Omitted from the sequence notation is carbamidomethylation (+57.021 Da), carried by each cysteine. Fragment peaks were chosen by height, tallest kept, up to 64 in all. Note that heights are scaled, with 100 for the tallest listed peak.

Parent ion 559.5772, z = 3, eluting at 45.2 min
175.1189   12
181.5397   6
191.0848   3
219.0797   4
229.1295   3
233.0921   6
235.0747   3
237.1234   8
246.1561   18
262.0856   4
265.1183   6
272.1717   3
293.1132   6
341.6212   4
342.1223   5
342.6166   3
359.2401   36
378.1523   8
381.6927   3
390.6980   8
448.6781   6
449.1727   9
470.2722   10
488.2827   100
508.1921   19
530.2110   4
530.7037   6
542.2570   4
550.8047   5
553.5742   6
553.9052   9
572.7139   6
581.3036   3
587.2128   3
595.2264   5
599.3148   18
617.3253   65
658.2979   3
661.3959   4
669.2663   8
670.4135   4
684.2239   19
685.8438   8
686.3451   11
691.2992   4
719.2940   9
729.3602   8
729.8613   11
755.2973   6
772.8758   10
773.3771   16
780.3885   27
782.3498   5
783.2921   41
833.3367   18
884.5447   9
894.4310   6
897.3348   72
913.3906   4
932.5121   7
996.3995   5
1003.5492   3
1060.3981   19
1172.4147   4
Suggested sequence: M[Oxidation]NVSPDVNYEELAR, carrying an aluminium ion in place of three protons (+23.958 Da) at an undetermined site (confidence 90%)
From protein: 26S proteasome regulatory subunit 6A (PSMC3, P17980); Protein positions: 373-386; Protein's organism: Homo sapiens; Observed mass: 1675.710 Da
Peak labels:
175.1189   12 <y1+>
181.5397   6 <?>
191.0848   3 <?>
219.0797   4 <?>
229.1295   3 <y2-NH3+>
233.0921   6 <?>
235.0747   3 <?>
237.1234   8 <?>
246.1561   18 <y2+>
262.0856   4 <b2+>
265.1183   6 <YE-CO internal>
272.1717   3 <?>
293.1132   6 <YE internal>
341.6212   4 <?>
342.1223   5 <?>
342.6166   3 <?>
359.2401   36 <y3+>
378.1523   8 <?>
381.6927   3 <y6-H2O++>
390.6980   8 <y6++>
448.6781   6 <?>
449.1727   9 <?>
470.2722   10 <y4-H2O+>
488.2827   100 <y4+>
508.1921   19 <?>
530.2110   4 <?>
530.7037   6 <?>
542.2570   4 <?>
550.8047   5 <?>
553.5742   6 <p-H2O+++>
553.9052   9 <p-NH3+++>
572.7139   6 <?>
581.3036   3 <?>
587.2128   3 <?>
595.2264   5 <?>
599.3148   18 <y5-H2O+>
617.3253   65 <y5+>
658.2979   3 <?>
661.3959   4 <?>
669.2663   8 <?>
670.4135   4 <?>
684.2239   19 <b6+>
685.8438   8 <?>
686.3451   11 <?>
691.2992   4 <?>
719.2940   9 <b7-CH4SO+>
729.3602   8 <?>
729.8613   11 <?>
755.2973   6 <a7+>
772.8758   10 <?>
773.3771   16 <?>
780.3885   27 <y6+>
782.3498   5 <?>
783.2921   41 <b7+>
833.3367   18 <b8-CH4SO+>
884.5447   9 <?>
894.4310   6 <y7+>
897.3348   72 <b8+>
913.3906   4 <?>
932.5121   7 <?>
996.3995   5 <b9-CH4SO+>
1003.5492   3 <?>
1060.3981   19 <b9+>
1172.4147   4 <b10-NH3+>

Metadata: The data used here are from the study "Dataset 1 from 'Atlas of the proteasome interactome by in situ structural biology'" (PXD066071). In terms of species, the sample is from Homo sapiens. In situ photo-crosslinking (SDA, UV) of HCT116 cells with a tagged proteasome subunit, followed by pull-down and crosslinking mass spectrometry to map proteasome interactions. These runs are size-exclusion fractions of enriched crosslinked peptides from the 26S proteasome, measured with a BoxCar method. Conditions of this sample: treatment: in situ SDA crosslinking with UV; fraction: SEC fraction 9. Enzyme: trypsin. The mass spectrometer was Orbitrap Eclipse.